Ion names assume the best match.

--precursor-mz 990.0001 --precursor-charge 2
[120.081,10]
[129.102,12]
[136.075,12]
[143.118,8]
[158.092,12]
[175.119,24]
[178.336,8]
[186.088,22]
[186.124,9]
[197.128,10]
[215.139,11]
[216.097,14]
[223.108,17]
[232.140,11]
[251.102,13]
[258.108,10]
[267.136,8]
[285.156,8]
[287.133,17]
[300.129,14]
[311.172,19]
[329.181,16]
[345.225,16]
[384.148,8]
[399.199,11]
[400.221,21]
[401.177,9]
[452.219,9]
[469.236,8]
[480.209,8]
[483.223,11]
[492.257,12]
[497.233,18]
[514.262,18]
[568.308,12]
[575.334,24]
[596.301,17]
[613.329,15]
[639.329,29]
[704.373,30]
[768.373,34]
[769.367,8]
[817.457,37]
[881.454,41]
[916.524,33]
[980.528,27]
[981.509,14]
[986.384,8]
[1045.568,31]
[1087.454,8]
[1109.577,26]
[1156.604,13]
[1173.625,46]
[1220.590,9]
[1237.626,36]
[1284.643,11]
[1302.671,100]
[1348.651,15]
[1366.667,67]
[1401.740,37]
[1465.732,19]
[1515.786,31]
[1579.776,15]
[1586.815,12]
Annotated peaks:
| m/z | ion |
|---|---|
| 1302.671 | y11-CH4SO |
| 1366.667 | y11 |
| 1173.625 | y10-CH4SO |
| 881.454 | y7 |
| 817.457 | y7-CH4SO |
| 1401.740 | y12-CH4SO |
| 1237.626 | y10 |
| 768.373 | y6 |
| 916.524 | y8-CH4SO |
| 1045.568 | y9-CH4SO |
| 1515.786 | y13-CH4SO |
| 704.373 | y6-CH4SO |
| 639.329 | y5 |
| 980.528 | y8 |
| 1109.577 | y9 |
| 175.119 | y1 |
| 575.334 | y5-CH4SO |
| 186.088 | int(NA) |
| 400.221 | b4 |
| 311.172 | b3-H2O |
| 1465.732 | y12 |
| 497.233 | b5-NH3 |
| 514.262 | b5 |
| 596.301 | b6-NH3 |
| 287.133 | int(TNA) |
| 345.225 | y3 |
| 329.181 | b3 |
| 1579.776 | y13 |
| 613.329 | b6 |
| 1348.651 | y11-H2O |
| 216.097 | int(TN) |
| 300.129 | int(NAN) |
| 1586.815 | y14-CH4SO |
| 492.257 | y4 |
| 158.092 | y1-NH3 |
| 399.199 | int(NANV) |
| 215.139 | b2 |
| 232.140 | y2 |
| 197.128 | b2-H2O |
| 120.081 | F immonium |
| 258.108 | int(EQ) |
| 1220.590 | y10-NH3 |
| 401.177 | int(TNAN) |
| 285.156 | int(ANV) |
Interpretation: LTNANVEQEVIEFM(ox)LGR (confidence 99%)
Chemical formula: C85H139N23O29S | Share of listed intensity explained: 83% | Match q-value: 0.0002 | From protein: Glycine--tRNA ligase beta subunit (glyS, Q9KVW8) | Position in protein: 513-529 | Taxon: Vibrio cholerae | Stretches of unproven order: L1-T2

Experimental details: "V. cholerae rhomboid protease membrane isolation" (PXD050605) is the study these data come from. Source organism: Vibrio cholerae O1 biovar El Tor str. N16961. Sample details: strain: N16961; material: membrane fraction; fraction: gel band 10. Enzymatic digestion was performed using trypsin. Data acquired on Orbitrap Fusion Lumos.